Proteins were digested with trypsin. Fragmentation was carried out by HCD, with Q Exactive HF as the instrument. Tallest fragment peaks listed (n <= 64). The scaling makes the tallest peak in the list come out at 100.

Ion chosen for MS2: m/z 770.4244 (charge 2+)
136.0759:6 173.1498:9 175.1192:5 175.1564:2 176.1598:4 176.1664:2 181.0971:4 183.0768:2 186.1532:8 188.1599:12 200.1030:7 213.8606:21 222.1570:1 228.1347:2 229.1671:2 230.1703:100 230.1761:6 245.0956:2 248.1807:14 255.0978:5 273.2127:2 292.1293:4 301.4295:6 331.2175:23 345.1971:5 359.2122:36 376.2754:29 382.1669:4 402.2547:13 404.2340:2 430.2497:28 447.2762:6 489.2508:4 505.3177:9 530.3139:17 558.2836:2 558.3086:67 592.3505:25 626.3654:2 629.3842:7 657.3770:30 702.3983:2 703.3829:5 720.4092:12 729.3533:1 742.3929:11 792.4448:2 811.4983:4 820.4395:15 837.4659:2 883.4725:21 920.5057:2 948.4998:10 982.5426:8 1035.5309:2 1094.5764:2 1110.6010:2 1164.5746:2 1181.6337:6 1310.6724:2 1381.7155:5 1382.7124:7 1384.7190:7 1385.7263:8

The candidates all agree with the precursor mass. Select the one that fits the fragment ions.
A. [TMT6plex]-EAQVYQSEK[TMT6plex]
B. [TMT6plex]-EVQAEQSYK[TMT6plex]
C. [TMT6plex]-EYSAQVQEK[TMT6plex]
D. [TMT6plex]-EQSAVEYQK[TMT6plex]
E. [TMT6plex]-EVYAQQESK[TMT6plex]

A
Matching b and y ions: 16 for A, 7 for B, 6 for C, 4 for D and 8 for E.

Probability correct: 0.99
Assigned peaks: intact tag at 230.1703; b3 at 558.3086; b1 at 359.2122; b4 at 657.3770; y1 at 376.2754; b2 at 430.2497; y3 at 592.3505; a1 at 331.2175; y5 at 883.4725; a3 at 530.3139; b5 at 820.4395; a2 at 402.2547; y4 at 720.4092; b6 at 948.4998; y2 at 505.3177; y6 at 982.5426; internal AQ at 200.1030; a4 at 629.3842; imm. Y at 136.0759; y8 at 1181.6337; y4-NH3 at 703.3829; internal YQ at 292.1293; y4-H2O at 702.3983; a5 at 792.4448; y7 at 1110.6010; b7 at 1035.5309; internal QV at 228.1347; b8 at 1164.5746; a6 at 920.5057